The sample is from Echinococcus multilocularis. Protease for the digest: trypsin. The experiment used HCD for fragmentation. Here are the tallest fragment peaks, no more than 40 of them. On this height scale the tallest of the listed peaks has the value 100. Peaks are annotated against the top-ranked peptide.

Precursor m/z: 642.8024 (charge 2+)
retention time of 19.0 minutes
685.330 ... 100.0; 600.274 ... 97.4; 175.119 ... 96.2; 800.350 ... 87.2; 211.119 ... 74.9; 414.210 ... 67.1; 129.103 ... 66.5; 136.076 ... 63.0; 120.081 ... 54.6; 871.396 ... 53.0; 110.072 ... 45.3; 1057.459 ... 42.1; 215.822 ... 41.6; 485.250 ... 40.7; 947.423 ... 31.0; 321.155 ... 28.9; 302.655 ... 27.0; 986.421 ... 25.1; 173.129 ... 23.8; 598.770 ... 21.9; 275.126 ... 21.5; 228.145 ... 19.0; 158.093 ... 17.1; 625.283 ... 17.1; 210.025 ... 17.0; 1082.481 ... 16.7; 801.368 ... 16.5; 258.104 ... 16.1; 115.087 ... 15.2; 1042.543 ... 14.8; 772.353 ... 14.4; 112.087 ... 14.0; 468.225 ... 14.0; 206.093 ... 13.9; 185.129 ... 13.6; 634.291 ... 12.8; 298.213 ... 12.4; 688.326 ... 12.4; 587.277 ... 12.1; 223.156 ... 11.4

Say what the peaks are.
175.119: y1 +R, 685.330: y5, 871.396: y7 +AD, 986.421: y8 +D, 1057.459: y9 +A, 228.145: b2 +AR, 414.210: b4 +AD, 485.250: b5 +A, 600.274: b6 +D, 800.350: b8 +AE, 947.423: b9 +F, 158.093: y1-NH3, 321.155: y2-NH3, 598.770: y10-NH3++, 211.119: b2-NH3, 468.225: b5-NH3, 772.353: a8, 634.291: prec-NH3++, 112.087: R-NH3 immonium, 120.081: F immonium, 136.076: Y immonium

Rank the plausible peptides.
ARADADAEFYR [secure, 99%]

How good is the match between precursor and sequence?
From the calculated m/z, 642.8020, an error of +0.6 ppm follows.

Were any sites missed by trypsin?
Number missed: 1, directly after R2.

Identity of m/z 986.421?
Peak m/z 986.421 -> y8: the last 8 residues (DADAEFYR), charge 1+.